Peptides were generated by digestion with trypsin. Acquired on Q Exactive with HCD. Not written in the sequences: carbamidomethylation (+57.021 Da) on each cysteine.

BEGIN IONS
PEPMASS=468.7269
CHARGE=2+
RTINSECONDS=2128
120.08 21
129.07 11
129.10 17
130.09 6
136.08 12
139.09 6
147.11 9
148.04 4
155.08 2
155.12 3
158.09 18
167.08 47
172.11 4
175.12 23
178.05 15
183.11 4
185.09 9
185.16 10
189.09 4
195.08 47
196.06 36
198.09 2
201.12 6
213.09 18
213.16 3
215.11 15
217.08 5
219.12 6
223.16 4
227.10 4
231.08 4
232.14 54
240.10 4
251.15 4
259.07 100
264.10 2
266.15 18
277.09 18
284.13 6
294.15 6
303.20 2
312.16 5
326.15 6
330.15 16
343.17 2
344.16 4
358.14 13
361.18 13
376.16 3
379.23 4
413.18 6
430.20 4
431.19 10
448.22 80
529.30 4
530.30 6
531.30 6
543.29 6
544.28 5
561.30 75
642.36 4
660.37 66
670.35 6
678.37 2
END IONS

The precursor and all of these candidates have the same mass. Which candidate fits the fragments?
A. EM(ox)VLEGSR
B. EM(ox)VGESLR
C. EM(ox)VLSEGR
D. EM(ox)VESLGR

Answer: C
b and y ions matched to peaks: 6 for A, 5 for B, 8 for C and 6 for D.

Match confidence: 0.99
Interpreted peaks: y1 (175.12) | y2 (232.14) | y3 (361.18) | y4 (448.22) | y5 (561.30) | y6 (660.37) | b2 (277.09) | b3 (376.16) | y1-NH3 (158.09) | y2-NH3 (215.11) | y3-H2O (343.17) | y3-NH3 (344.16) | y4-H2O (430.20) | y4-NH3 (431.19) | y5-H2O (543.29) | y5-NH3 (544.28) | y6-H2O (642.36) | b2-CH4SO (213.09) | b2-H2O (259.07) | b3-CH4SO (312.16) | b3-H2O (358.14) | LS-H2O internal (183.11) | VL-CO internal (185.16) | SE-CO internal (189.09) | LS internal (201.12) | VL internal (213.16) | SE internal (217.08)